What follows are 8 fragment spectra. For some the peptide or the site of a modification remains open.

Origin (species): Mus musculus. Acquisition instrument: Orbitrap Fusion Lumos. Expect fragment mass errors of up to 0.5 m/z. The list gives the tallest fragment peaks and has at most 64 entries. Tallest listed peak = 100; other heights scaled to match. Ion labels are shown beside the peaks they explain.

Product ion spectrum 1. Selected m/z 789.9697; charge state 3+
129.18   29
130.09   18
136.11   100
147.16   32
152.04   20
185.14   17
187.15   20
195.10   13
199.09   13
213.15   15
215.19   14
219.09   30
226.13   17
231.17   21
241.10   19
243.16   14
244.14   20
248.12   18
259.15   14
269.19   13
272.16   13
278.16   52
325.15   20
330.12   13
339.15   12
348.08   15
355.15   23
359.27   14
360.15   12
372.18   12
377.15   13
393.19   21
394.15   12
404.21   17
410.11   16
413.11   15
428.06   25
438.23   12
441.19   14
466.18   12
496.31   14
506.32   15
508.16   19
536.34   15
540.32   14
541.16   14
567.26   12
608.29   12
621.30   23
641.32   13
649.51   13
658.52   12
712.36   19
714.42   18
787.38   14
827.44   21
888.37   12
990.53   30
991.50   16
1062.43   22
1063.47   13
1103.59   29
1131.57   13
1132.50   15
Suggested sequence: no confident match

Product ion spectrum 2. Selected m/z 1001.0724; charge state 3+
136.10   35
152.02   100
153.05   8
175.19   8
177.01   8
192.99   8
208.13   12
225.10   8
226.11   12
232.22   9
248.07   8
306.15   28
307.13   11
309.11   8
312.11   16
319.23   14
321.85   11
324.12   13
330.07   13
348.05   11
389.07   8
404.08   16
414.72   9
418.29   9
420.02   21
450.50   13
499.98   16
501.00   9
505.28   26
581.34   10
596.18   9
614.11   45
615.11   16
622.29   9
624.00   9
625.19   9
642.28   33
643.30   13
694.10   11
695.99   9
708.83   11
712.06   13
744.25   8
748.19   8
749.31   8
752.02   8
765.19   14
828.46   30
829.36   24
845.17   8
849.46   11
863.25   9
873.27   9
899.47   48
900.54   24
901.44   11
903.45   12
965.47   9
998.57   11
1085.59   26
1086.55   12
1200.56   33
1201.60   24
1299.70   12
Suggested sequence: unknown

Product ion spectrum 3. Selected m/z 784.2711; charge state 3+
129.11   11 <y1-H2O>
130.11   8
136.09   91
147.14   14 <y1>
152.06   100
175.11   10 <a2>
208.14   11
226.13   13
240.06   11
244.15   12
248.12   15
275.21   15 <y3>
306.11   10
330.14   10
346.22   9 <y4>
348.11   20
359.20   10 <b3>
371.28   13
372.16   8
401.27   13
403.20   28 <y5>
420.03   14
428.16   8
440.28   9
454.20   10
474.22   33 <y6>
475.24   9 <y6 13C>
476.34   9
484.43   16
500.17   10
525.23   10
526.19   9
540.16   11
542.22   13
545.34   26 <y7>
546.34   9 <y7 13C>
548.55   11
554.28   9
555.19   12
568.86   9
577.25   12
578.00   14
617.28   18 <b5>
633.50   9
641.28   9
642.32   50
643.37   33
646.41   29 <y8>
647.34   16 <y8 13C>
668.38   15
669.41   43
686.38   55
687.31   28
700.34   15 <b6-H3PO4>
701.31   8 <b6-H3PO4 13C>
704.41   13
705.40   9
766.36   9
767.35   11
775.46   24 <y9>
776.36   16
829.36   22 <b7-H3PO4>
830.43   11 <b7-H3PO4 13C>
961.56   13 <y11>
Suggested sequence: SDREET[Phospho]ES[Phospho]S[Phospho]EGEETAAGAGAK
Reliability: highly likely
Calculated monoisotopic mass: 2349.7924 Da; Share of listed intensity explained: 29%

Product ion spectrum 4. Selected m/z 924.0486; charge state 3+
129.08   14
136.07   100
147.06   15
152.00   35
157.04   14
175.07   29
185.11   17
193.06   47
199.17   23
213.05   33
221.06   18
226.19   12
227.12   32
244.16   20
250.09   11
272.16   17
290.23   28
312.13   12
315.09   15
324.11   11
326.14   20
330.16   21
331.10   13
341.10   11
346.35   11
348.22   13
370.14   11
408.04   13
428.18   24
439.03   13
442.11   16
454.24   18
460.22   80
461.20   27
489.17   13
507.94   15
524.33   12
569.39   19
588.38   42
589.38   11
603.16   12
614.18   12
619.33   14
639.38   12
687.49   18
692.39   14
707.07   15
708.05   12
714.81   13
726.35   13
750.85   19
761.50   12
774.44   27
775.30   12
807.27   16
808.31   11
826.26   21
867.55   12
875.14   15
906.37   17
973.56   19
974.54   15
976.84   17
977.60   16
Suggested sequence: none found

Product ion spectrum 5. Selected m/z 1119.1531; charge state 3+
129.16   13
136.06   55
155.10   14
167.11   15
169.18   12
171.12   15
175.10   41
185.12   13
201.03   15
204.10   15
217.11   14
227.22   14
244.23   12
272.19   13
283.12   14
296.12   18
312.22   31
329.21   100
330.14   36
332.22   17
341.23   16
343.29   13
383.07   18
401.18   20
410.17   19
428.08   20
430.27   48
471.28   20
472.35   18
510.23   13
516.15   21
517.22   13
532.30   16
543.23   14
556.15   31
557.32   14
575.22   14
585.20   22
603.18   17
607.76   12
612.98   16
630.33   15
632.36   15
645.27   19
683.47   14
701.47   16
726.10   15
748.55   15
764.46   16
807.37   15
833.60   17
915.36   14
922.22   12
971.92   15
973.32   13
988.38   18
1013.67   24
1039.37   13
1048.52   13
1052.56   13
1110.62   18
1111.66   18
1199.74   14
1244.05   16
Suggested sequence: no reliable match

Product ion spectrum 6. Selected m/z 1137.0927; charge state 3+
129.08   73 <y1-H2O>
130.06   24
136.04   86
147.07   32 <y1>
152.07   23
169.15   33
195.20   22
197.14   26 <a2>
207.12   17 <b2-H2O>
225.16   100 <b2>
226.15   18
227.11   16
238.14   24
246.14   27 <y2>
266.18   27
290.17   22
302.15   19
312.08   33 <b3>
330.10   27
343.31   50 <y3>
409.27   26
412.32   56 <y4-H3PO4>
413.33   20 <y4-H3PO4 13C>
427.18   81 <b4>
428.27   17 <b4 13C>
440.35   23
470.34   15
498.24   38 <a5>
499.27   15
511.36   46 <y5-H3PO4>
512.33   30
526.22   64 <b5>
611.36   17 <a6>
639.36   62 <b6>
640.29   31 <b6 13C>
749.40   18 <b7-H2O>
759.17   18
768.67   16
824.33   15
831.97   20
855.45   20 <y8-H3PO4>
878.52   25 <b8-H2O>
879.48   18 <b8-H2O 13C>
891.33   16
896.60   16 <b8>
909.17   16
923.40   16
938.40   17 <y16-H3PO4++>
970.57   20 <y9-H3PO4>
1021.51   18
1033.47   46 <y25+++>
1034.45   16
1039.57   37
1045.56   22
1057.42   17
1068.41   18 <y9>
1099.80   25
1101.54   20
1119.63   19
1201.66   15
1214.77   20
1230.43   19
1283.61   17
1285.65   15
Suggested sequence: HSSDVLKEES[Phospho]EDDQNHS[Phospho]DEDNTEVS[Phospho]PVK
Reliability: almost certain
Calculated monoisotopic mass: 3408.2593 Da; Share of listed intensity explained: 54%

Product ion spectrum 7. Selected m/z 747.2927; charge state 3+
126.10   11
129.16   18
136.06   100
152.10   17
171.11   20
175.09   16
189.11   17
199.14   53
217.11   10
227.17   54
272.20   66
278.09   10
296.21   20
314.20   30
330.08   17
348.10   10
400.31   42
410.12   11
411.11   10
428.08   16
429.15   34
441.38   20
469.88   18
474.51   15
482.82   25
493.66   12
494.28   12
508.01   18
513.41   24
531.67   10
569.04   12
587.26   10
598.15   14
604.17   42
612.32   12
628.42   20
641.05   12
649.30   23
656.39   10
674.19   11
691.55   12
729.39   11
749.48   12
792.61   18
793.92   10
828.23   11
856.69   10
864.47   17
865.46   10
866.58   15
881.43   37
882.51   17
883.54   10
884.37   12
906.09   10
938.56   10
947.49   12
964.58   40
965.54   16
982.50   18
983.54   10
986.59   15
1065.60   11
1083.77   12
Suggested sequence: not identified

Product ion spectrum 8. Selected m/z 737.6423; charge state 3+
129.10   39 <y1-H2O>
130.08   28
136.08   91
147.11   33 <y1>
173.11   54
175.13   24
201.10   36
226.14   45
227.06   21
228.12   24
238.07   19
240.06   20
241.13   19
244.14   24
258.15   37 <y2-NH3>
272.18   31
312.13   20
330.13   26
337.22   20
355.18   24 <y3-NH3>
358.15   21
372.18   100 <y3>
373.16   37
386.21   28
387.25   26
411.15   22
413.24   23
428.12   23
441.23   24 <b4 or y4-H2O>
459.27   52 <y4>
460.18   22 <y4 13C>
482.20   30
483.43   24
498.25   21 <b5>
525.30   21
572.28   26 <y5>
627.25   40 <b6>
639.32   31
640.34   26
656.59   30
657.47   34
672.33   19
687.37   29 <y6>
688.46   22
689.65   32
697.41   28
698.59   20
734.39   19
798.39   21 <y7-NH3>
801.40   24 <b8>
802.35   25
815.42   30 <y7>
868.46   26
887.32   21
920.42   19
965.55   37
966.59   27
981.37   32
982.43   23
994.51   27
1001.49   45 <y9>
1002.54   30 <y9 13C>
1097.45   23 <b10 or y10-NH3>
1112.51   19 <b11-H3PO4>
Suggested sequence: SESHGESSS[Phospho]ELGEQDLSPQK
Reliability: about even
Also possible: SESHGESS[Phospho]SELGEQDLSPQK (less likely); SESHGES[Phospho]SSELGEQDLSPQK (less likely)
Positional isomers that this scan does not fully resolve.